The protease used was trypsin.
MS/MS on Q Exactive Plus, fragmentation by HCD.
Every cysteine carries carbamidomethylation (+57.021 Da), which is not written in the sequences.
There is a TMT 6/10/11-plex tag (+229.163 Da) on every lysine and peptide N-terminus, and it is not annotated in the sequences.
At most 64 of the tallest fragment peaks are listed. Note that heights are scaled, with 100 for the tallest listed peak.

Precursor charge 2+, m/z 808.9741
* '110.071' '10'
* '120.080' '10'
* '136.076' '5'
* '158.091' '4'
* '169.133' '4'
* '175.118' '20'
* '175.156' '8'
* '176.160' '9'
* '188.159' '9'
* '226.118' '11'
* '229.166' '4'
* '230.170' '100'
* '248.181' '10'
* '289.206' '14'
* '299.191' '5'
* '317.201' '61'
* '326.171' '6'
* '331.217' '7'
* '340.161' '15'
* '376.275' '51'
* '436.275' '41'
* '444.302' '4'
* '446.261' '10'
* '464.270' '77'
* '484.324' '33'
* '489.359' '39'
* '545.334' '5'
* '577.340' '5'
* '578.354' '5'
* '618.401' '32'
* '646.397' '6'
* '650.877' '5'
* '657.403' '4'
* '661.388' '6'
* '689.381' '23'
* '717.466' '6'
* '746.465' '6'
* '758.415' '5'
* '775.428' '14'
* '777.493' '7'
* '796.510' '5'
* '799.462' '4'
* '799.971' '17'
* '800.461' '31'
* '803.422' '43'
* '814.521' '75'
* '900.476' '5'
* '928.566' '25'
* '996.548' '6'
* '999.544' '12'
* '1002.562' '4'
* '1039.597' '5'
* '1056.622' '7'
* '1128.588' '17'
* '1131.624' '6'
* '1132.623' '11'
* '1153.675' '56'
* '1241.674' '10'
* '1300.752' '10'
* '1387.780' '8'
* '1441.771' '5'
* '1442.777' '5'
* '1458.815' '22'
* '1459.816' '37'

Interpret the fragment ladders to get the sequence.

Taking the precursor at m/z 808.9741 with its charge of 2+, we get a neutral mass of 1615.934 Da.

Reading from the C-terminal end, the y series starts at water plus a proton (19.018):
y1 376.275: +357.257 = K(+229.16)
y2 489.359: +113.084 = L/I
y3 618.401: +129.042 = E
y4 717.466: +99.065 = V
y5 814.521: +97.055 = P
y6 928.566: +114.045 = N
y7 1056.622: +128.056 = Q
y8 1153.675: +97.053 = P
y9 1300.752: +147.077 = F
Gap from the last y ion to MH+: 316.19 = S with the terminal +229.16

b-ion ladder, read starting at the N-terminus, from a single proton (1.007):
b1 317.201: +316.194 = S with the terminal +229.16
b2 464.270: +147.069 = F
b4 689.381: +225.111 = perhaps P + Q (order unknown)
b5 803.422: +114.041 = N
b6 900.476: +97.054 = P
b7 999.544: +99.068 = V
b8 1128.588: +129.044 = E
b9 1241.674: +113.086 = L/I
MH+ minus water minus the last b ion: 357.26 = K(+229.16)

The peptide assignment is SFPQNPVELK, for which the calculated mass is 1615.934 Da. The masses do not tell L from I, so that choice is not read from the ladders.

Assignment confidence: 0.99
What each peak is:
- 120.080: imm F
- 226.118: internal PQ
- 230.170: tag ion
- 289.206: a1
- 317.201: b1
- 326.171: internal PVE
- 340.161: internal PQN
- 376.275: y1
- 436.275: a2
- 446.261: b2-H2O
- 464.270: b2
- 489.359: y2
- 577.340: y8(2+)
- 618.401: y3
- 650.877: y9(2+)
- 661.388: a4
- 689.381: b4
- 717.466: y4
- 775.428: a5
- 796.510: y5-H2O
- 799.971: p-H2O(2+)
- 800.461: p-NH3(2+)
- 803.422: b5
- 814.521: y5
- 900.476: b6
- 928.566: y6
- 999.544: b7
- 1039.597: y7-NH3
- 1056.622: y7
- 1128.588: b8
- 1153.675: y8
- 1241.674: b9
- 1300.752: y9